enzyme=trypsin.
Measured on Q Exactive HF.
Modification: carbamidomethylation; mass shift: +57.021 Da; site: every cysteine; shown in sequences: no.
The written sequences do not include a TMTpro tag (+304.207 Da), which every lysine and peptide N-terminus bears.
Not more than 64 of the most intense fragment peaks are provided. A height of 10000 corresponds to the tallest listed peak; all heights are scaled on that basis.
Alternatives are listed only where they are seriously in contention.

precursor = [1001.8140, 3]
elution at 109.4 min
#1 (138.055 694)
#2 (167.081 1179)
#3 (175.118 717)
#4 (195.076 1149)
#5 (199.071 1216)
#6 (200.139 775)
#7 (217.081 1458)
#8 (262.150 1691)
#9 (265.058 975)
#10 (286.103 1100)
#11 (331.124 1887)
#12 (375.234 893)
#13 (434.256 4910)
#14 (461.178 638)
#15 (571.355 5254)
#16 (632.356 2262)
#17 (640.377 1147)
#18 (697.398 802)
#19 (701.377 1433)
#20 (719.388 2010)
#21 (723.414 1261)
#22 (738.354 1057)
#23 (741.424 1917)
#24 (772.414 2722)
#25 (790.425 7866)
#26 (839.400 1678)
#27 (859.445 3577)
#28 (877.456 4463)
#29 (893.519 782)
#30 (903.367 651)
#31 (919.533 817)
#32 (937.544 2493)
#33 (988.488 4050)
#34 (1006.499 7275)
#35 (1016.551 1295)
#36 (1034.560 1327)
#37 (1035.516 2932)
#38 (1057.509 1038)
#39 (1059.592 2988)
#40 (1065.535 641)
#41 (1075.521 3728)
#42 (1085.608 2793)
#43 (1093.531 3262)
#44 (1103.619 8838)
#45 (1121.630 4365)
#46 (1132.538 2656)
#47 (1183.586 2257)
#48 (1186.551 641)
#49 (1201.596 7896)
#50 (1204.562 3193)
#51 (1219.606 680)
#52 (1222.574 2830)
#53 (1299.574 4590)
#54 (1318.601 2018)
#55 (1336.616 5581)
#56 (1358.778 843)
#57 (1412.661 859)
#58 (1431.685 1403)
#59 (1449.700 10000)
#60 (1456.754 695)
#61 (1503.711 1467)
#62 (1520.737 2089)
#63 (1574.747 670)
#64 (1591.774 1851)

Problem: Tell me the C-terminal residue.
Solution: Arginine (R).

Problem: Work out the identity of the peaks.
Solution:
| m/z | ion |
|---|---|
| 175.118 | y1 |
| 199.071 | SE-H2O internal |
| 217.081 | SE internal |
| 262.150 | y2 |
| 265.058 | PS[Phospho] internal |
| 331.124 | SEN internal |
| 375.234 | y3 |
| 434.256 | b1 |
| 461.178 | PS[Phospho]PV internal |
| 571.355 | y5 |
| 632.356 | b3 |
| 640.377 | y6-H3PO4 |
| 701.377 | b4-H2O |
| 719.388 | b4 |
| 738.354 | y6 |
| 741.424 | y7-H3PO4 |
| 772.414 | b5-H2O |
| 790.425 | b5 |
| 839.400 | y7 |
| 859.445 | b6-H2O |
| 877.456 | b6 |
| 937.544 | y9-H3PO4 |
| 988.488 | b7-H2O |
| 1006.499 | b7 |
| 1035.516 | y9 |
| 1065.535 | a8 |
| 1075.521 | b8-H2O |
| 1093.531 | b8 |
| 1186.551 | y22++ |
| 1201.596 | y11-H3PO4 |
| 1204.562 | b9-H2O |
| 1222.574 | b9 |
| 1299.574 | y11 |
| 1318.601 | b10-H2O |
| 1336.616 | b10 |
| 1412.661 | y12 |
| 1431.685 | b11-H2O |
| 1449.700 | b11 |
| 1456.754 | y14-H3PO4 |
| 1503.711 | b12-NH3 |
| 1520.737 | b12 |
| 1574.747 | b13-NH3 |
| 1591.774 | b13 |

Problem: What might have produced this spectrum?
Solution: EPTSASESENIAAIPS[Phospho]PVTS[Phospho]PVLSR (high, 98%)

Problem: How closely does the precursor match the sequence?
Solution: Calculated m/z 1001.8143 implies an error of -0.3 ppm.